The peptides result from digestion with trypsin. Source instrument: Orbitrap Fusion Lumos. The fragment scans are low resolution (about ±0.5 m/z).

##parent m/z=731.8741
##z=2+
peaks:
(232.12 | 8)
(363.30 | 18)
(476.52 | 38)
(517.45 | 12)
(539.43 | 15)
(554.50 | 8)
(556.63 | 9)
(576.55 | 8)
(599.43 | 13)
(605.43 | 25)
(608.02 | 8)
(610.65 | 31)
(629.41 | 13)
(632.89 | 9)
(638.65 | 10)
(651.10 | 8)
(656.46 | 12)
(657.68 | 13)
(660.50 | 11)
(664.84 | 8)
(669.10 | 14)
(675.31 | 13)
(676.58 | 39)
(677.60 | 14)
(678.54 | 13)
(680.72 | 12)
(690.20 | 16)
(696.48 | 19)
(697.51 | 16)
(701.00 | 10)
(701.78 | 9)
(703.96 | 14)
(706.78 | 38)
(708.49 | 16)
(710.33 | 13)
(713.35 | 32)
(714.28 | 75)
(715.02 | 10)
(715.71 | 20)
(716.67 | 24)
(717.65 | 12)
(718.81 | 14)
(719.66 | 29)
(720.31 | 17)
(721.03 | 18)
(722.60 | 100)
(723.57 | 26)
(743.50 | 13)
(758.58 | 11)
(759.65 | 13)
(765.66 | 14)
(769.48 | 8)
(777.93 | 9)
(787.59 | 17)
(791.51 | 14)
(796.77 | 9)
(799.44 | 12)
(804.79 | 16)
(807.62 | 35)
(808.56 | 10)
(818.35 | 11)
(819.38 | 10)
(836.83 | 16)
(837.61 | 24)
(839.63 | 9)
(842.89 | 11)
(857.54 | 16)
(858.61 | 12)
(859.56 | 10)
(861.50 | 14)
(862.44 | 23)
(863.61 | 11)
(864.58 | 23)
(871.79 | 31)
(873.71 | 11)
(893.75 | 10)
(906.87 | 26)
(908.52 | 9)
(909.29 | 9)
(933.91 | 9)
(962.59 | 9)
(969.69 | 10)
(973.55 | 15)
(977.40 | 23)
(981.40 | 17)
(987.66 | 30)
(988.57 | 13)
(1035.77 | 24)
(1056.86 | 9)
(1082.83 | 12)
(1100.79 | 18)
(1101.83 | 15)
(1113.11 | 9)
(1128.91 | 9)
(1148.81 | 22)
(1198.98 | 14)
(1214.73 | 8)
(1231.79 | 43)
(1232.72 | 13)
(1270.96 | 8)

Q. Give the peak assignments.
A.
- y3 +MGR, 363.30
- y4 +L, 476.52
- y5 +E, 605.43
- y6 +A, 676.58
- y7 +M, 807.62
- y9 +EV, 1035.77
- y10 +L, 1148.81
- y12++ +TV, 675.31
- b8, 787.59
- b10 +AE, 987.66
- b11 +L, 1100.79
- b12 +M, 1231.79
- b6-H2O, 539.43
- b10-H2O, 969.69
- b13-H2O, 1270.96
- prec-H2O++, 722.60
- y6 M+1, 677.60
- y7 M+1, 808.56
- b10 M+1, 988.57
- b11 M+1, 1101.83
- b12 M+1, 1232.72

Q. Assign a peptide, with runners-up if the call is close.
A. GGTVLEVMAELMGR
Chance of being right: 99%

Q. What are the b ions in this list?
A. b8, b10, b11 and b12.

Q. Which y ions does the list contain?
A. y3, y4, y5, y6, y7, y9, y10 and y12.